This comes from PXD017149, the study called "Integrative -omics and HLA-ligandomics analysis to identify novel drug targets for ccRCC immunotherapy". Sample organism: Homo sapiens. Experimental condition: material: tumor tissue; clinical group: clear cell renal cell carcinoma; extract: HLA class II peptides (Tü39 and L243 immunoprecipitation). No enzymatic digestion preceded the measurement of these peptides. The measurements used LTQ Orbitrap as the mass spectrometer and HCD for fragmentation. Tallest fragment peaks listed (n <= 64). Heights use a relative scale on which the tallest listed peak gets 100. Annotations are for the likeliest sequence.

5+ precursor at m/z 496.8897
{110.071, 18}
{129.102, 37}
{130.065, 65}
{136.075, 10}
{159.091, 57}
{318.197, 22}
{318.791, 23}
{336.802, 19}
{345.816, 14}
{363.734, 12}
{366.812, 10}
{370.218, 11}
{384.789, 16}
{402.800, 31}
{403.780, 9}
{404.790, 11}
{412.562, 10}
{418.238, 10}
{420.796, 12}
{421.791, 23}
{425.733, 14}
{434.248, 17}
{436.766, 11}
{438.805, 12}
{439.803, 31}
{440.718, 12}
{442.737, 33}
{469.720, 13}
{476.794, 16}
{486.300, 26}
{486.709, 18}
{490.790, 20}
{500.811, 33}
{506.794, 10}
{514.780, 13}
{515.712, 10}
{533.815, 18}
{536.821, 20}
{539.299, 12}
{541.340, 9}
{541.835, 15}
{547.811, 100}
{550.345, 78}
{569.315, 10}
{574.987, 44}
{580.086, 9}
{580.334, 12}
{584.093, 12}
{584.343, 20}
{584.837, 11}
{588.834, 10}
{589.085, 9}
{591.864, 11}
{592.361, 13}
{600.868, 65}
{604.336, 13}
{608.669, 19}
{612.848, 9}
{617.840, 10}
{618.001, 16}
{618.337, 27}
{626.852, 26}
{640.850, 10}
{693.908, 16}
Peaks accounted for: 500.811: y7²⁺ | 550.345: y8²⁺ +V | 600.868: y9²⁺ +T | 693.908: y10²⁺ +W | 370.218: b6²⁺ | 434.248: b7²⁺ +Q | 490.790: b8²⁺ +I | 547.811: b9²⁺ +N | 640.850: b10²⁺ +W | 129.102: y1-H2O | 541.835: y8-NH3²⁺ | 591.864: y9-H2O²⁺ | 592.361: y9-NH3²⁺ | 425.733: b7-NH3²⁺ | 539.299: b9-NH3²⁺ | 110.071: immonium H | 136.075: immonium Y | 159.091: immonium W
Peptide candidates:
1. SKRNPRQINWTVLYRRKHK | 0.90
Modifications: none
Chemical formula: C110H182N40O26
Monoisotopic mass: 2479.4149 Da
Precursor error: -1.1 ppm
Bonds covered: 7 of 18
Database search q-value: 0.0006
Protein: Large ribosomal subunit protein eL24 (RPL24, P83731)
Position in protein: 42-60
Taxon: Homo sapiens
Order not fixed by the main ion series: S1-R6, L13-K19